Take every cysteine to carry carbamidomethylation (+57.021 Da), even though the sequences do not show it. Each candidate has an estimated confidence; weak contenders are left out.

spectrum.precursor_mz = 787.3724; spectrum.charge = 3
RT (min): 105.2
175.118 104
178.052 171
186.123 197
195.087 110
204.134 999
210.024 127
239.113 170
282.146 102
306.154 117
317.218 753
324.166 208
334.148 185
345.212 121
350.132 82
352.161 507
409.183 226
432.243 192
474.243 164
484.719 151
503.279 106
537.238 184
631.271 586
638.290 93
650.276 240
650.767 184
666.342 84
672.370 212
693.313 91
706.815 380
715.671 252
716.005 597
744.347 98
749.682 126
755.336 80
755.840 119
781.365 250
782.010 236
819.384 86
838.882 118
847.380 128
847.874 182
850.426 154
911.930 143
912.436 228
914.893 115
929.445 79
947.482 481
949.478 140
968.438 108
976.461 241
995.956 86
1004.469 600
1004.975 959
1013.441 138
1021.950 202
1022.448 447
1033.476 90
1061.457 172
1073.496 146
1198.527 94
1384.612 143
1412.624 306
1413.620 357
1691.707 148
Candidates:
- THGQTCARPMCIPPSYADLGK 90%
Modified residues: only the fixed ones; Formula: C99H158N30O31S3; Precursor mass error: +3.5 ppm; Cleavages seen: 9 of 20; From protein: Non-selective voltage-gated ion channel VDAC2 (VDAC2, P45880); Organism: Homo sapiens; Termini: one end was not made by the enzyme
Annotation:
175.118 104 "none"
178.052 171 "none"
186.123 197 "y2-H2O"
195.087 110 "none"
204.134 999 "y2"
210.024 127 "none"
239.113 170 "b2"
282.146 102 "PPS internal"
306.154 117 "none"
317.218 753 "y3"
324.166 208 "none"
334.148 185 "none"
345.212 121 "none"
350.132 82 "YAD internal"
352.161 507 "none"
409.183 226 "none"
432.243 192 "y4"
474.243 164 "y9 2+"
484.719 151 "none"
503.279 106 "y5"
537.238 184 "none"
631.271 586 "PPSYAD internal"
638.290 93 "none"
650.276 240 "none"
650.767 184 "b11 2+"
666.342 84 "y6"
672.370 212 "none"
693.313 91 "none"
706.815 380 "none"
715.671 252 "none"
716.005 597 "none"
744.347 98 "none"
749.682 126 "none"
755.336 80 "none"
755.840 119 "b13 2+"
781.365 250 "p-H2O 3+"
782.010 236 "none"
819.384 86 "none"
838.882 118 "b15-H2O 2+"
847.380 128 "none"
847.874 182 "b15 2+"
850.426 154 "y8"
911.930 143 "none"
912.436 228 "none"
914.893 115 "none"
929.445 79 "none"
947.482 481 "y9"
949.478 140 "none"
968.438 108 "none"
976.461 241 "none"
995.956 86 "none"
1004.469 600 "none"
1004.975 959 "none"
1013.441 138 "b18-H2O 2+"
1021.950 202 "none"
1022.448 447 "b18 2+"
1033.476 90 "none"
1061.457 172 "none"
1073.496 146 "none"
1198.527 94 "none"
1384.612 143 "none"
1412.624 306 "none"
1413.620 357 "b12"
1691.707 148 "none"

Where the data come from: The study covers Homo sapiens and Mus musculus. Digestion enzyme: trypsin. Data acquired on Q Exactive.